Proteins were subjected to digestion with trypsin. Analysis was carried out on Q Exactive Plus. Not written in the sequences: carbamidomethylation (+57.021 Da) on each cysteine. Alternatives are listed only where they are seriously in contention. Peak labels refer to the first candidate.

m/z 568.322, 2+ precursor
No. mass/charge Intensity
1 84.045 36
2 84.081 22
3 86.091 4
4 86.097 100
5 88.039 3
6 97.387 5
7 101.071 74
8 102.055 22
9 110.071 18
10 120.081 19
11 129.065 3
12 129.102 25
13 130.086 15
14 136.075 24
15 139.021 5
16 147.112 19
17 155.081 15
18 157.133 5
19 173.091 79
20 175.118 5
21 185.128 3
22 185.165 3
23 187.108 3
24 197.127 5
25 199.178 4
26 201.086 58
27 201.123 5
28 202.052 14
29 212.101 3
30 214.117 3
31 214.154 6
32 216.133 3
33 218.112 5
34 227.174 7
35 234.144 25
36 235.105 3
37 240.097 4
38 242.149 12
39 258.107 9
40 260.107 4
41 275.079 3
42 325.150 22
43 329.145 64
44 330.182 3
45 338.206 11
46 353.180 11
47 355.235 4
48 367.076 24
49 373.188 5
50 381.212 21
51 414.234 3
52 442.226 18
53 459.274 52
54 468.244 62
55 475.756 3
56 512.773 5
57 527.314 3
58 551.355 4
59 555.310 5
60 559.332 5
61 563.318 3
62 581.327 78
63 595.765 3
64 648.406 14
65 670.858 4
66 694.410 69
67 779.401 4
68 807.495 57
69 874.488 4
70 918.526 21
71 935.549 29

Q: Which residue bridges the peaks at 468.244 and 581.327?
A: The two peaks differ by 113.083; this matches leucine or isoleucine (L/I), residue mass 113.084.

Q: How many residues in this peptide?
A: 10 residues.

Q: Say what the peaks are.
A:
mz,ion
86.097,immonium L/I
173.091,a2
581.327,y5
101.071,immonium Q
694.410,y6
329.145,b3
468.244,y4
201.086,b2
807.495,y7
459.274,y8-H2O++
84.045,immonium E-H2O
935.549,y8
234.144,y2
129.102,y1-H2O
84.081,immonium K-NH3
102.055,immonium E
381.212,y3
918.526,y8-NH3
120.081,immonium F
147.112,y1
442.226,b4
130.086,y1-NH3
242.149,int(QL)
258.107,int(EQ)
227.174,int(LI)
214.154,int(QL-CO)
201.123,int(LS)
555.310,b5
240.097,int(EQ-H2O)
355.235,int(QLI)
199.178,int(LI-CO)
216.133,y2-H2O
563.318,y5-H2O
414.234,a4
527.314,a5
235.105,int(SF)

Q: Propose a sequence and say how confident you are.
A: AEQLILSFSK (prob. 99%)

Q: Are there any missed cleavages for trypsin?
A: No, none.